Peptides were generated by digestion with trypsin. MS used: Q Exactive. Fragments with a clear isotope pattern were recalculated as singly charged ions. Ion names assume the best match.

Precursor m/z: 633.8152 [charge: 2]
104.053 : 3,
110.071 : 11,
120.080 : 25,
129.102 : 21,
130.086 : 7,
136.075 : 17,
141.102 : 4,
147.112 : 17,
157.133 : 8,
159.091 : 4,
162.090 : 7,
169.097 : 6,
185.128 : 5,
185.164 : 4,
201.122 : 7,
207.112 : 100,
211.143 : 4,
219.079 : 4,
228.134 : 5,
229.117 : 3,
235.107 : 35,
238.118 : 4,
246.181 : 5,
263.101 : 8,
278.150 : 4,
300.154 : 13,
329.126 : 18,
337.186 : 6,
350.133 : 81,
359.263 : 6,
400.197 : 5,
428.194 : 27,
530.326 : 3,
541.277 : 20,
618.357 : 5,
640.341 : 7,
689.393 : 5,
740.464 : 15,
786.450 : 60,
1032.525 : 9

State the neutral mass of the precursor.
Computed: 1265.616 Da. Method: (m/z − 1.00728) × 2.

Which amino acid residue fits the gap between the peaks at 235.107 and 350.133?
The two peaks differ by 115.026; this matches aspartate (D), residue mass 115.027.

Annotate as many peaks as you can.
y1+ +K 147.112
y2+ +V 246.181
y3+ +I 359.263
y5+ +C(cam)V 618.357
y6+ +A 689.393
y7+ +P 786.450
y9+ +DM 1032.525
b2+ +SF 235.107
b3+ +D 350.133
y1-H2O+ 129.102
y1-NH3+ 130.086
a2+ 207.112
PA-CO internal 141.102
PA internal 169.097
FD internal 263.101
PAC(cam) internal 329.126
PAC(cam)V internal 428.194
PAC(cam)VI internal 541.277
PAC(cam)VIV internal 640.341
imm. M 104.053
imm. F 120.080

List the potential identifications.
SFDMPAC(cam)VIVK
Confidence: 0.99
Runners-up: none in contention